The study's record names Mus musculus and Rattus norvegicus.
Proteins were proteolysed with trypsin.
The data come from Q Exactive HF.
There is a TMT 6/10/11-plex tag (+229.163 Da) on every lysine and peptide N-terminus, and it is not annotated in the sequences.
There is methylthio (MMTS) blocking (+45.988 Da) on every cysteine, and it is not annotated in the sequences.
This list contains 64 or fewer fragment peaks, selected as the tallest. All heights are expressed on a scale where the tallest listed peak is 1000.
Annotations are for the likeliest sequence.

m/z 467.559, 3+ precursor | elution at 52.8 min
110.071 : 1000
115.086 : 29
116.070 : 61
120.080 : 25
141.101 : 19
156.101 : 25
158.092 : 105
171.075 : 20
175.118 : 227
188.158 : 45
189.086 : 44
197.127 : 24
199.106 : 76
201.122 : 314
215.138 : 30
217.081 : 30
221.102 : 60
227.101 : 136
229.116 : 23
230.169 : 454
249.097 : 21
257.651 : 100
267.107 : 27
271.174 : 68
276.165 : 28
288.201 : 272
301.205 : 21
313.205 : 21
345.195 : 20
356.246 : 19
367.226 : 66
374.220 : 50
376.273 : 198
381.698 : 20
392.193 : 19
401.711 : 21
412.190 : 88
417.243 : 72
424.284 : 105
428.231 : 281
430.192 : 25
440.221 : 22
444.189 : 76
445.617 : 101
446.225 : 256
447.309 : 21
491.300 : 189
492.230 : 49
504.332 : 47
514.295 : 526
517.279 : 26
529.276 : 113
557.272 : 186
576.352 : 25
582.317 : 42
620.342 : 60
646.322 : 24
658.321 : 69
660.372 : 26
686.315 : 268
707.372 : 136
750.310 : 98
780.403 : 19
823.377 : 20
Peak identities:
m/z 110.071: imm(H)
m/z 514.295: y4
m/z 230.169: cleaved tag
m/z 428.231: b2-CH4SO
m/z 288.201: y2
m/z 686.315: b4-CH4SO
m/z 446.225: parent-CH4SO(3+)
m/z 175.118: y1
m/z 557.272: b3-CH4SO
m/z 227.101: internal-PE
m/z 158.092: y1-NH3
m/z 257.651: y4(2+)
m/z 750.310: b4
m/z 444.189: b5(2+)
m/z 199.106: internal-PE-CO
m/z 417.243: y3
m/z 271.174: y2-NH3
m/z 492.230: b2
m/z 267.107: internal-EH
m/z 249.097: internal-EH-H2O
m/z 381.698: y6-H2O(2+)
m/z 823.377: b5-CH4SO
Proposed sequence: M[Oxidation]DEEHPELR, secure
Modified residues: oxidation on M1
Elemental formula: C55[13C]4H94N15[15N]O21S
Matched intensity: 65%
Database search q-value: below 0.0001
Protein: Secernin-1 (Scrn1, Q6AY84)
Protein positions: 197-205
Protein's organism: Rattus norvegicus
Neutral mass: 1399.655 Da